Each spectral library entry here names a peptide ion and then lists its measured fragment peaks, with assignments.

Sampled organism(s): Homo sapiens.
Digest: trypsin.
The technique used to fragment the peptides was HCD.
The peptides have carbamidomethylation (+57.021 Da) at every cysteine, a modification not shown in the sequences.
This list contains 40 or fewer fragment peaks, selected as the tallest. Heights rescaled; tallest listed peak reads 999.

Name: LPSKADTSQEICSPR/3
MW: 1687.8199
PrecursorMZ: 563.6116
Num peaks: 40
101.071 180 immonium Q
102.055 194 immonium E
110.071 113
120.081 86
129.102 899
136.075 499
147.113 156
175.119 247 y1+
183.149 153 a2+
188.103 105 internal-SQ-CO
198.087 103 internal-SQ-H2O
199.180 83
211.144 113 b2+
215.139 87
216.097 235 internal-SQ
216.134 86 internal-SK
249.159 120 b5++
255.145 117 y2-NH3+
260.120 87 y4++
262.151 155
272.171 152 y2+
313.186 104 internal-PSK
316.662 97 y5++
352.682 86
359.203 302 y3+
400.223 88
436.208 92 y7-H2O++
472.721 93
519.233 999 y4+
529.261 86 b10++
632.317 539 y5+
679.866 260
706.362 95
739.846 107 y13++
761.359 450 y6+
779.862 124 y14-NH3++
780.384 168
788.374 226 y14++
889.418 84 y7+
1057.514 143 b10+
Est. probability: 99%